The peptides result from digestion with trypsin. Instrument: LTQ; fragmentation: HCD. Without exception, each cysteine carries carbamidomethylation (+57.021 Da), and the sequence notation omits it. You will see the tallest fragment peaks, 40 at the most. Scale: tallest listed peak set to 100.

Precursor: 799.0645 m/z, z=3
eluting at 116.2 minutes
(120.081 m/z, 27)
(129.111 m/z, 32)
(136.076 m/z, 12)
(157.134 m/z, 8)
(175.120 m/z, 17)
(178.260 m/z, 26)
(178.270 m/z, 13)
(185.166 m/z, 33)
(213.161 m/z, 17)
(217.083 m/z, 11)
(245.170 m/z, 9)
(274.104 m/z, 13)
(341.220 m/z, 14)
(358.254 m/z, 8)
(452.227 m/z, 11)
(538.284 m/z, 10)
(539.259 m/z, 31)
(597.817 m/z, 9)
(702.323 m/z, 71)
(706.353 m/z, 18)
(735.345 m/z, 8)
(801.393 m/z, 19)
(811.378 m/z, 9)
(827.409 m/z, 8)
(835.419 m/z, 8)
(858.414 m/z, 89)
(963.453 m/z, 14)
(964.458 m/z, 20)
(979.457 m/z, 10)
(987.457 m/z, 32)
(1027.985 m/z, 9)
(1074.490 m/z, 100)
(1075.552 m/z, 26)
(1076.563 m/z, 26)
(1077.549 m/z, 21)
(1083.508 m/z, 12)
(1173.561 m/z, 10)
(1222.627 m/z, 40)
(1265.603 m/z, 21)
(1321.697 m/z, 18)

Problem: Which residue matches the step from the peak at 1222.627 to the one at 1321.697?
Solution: They sit 99.070 apart, and that matches valine (V) (residue mass 99.068).

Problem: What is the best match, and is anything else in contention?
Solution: {"LVQAPAHGSVDFVSEGVYSNYR": "secure"}

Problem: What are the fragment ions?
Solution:
120.08	imm. F
136.08	imm. Y
175.12	y1
185.17	a2
213.16	b2
217.08	int(SE)
274.10	int(SEG)
341.22	b3
452.23	y3
538.28	b11++
539.26	y4
702.32	y5
801.39	y6
811.38	y14++
858.41	y7
987.46	y8
1027.99	y19++
1074.49	y9
1075.55	b11
1076.56	b11 M+1
1083.51	y20-NH3++
1173.56	y10
1222.63	b12
1321.70	b13